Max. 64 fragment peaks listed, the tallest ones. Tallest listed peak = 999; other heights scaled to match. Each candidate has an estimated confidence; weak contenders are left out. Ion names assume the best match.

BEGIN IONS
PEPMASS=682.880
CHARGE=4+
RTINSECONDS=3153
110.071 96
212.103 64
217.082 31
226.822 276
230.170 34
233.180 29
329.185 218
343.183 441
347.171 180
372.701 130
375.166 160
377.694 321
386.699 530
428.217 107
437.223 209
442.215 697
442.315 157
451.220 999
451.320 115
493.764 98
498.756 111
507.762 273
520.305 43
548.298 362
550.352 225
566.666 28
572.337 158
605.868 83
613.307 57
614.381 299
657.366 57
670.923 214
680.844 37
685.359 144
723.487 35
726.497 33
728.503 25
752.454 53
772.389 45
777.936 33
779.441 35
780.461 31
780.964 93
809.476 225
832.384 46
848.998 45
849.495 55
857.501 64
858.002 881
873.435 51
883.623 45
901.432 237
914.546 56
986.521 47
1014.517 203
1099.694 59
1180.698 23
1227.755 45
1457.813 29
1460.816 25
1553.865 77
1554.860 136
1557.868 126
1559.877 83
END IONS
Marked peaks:
m/z 451.320: y1
m/z 883.623: y2
m/z 442.315: y2²⁺
m/z 1099.694: y4
m/z 550.352: y4²⁺
m/z 1227.755: y5
m/z 614.381: y5²⁺
m/z 670.923: y6²⁺
m/z 752.454: y7²⁺
m/z 780.964: y8²⁺
m/z 809.476: y9²⁺
m/z 858.002: y10²⁺
m/z 572.337: y10³⁺
m/z 914.546: y11²⁺
m/z 548.298: b2
m/z 685.359: b3
m/z 343.183: b3²⁺
m/z 772.389: b4
m/z 386.699: b4²⁺
m/z 901.432: b5
m/z 451.220: b5²⁺
m/z 1014.517: b6
m/z 507.762: b6²⁺
m/z 613.307: b9²⁺
m/z 605.868: y5-NH3²⁺
m/z 848.998: y10-H2O²⁺
m/z 849.495: y10-NH3²⁺
m/z 377.694: b4-H2O²⁺
m/z 442.215: b5-H2O²⁺
m/z 498.756: b6-H2O²⁺
m/z 520.305: a2
m/z 657.366: a3
m/z 873.435: a5
m/z 986.521: a6
m/z 212.103: int PGG
m/z 217.082: int SE
m/z 375.166: int PGGY
m/z 110.071: Imm-H
Top candidate: (+304.21)-NEHSELPGGYIQTDK(+304.21)K(+304.21) (very high)
Mods: a TMTpro tag on the N-terminus, a TMTpro tag on K15 and a TMTpro tag on K16; Formula: C102[13C]21H197N25[15N]6O37; Species: Bdellovibrio bacteriovorus; Neutral mass: 2727.491 Da

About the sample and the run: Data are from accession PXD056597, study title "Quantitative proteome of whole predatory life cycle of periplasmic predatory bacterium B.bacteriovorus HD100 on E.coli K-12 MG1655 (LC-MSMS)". The sample was obtained from Bdellovibrio bacteriovorus HD100. Recorded for this sample: strain: HD100 and K-12 MG1655; material: cell pellet; genotype: wild type; medium: Ca/HEPES buffer. Proteins were subjected to digestion with trypsin. The experiment used Orbitrap Fusion Lumos as its mass spectrometer.